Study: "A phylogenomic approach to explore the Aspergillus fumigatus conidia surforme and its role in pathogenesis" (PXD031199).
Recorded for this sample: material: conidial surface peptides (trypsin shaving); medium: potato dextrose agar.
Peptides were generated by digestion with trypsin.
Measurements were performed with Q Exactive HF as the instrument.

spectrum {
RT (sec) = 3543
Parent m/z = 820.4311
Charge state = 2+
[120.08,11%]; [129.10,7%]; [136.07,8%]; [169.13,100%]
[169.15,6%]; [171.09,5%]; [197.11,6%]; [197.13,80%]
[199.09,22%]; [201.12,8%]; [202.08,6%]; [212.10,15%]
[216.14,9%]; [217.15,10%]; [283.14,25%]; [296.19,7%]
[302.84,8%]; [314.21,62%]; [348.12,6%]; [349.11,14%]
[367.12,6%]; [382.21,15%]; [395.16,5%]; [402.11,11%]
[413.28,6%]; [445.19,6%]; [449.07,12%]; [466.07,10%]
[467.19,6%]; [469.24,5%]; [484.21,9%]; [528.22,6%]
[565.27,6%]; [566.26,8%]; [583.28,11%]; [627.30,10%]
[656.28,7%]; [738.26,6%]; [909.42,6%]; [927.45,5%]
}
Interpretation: SNPNAVSLEDTVVPVV
Confidence in the match: 0.90
Could also be: none
Intensity explained: 31%; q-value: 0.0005; Protein match: Dipeptidyl-peptidase 5 (AFUA_2G09030, P0C959); Measured neutral mass: 1638.848 Da
Ions assigned:
| m/z | ion |
|---|---|
| 217.15 | y(2) +VV |
| 314.21 | y(3) +P |
| 413.28 | y(4) +V |
| 202.08 | b(2) +SN |
| 484.21 | b(5) +PNA |
| 583.28 | b(6) +V |
| 296.19 | y(3)-H2O |
| 467.19 | b(5)-NH3 |
| 565.27 | b(6)-H2O |
| 566.26 | b(6)-NH3 |
| 283.14 | internal PNA |
| 382.21 | internal PNAV |
| 469.24 | internal PNAVS |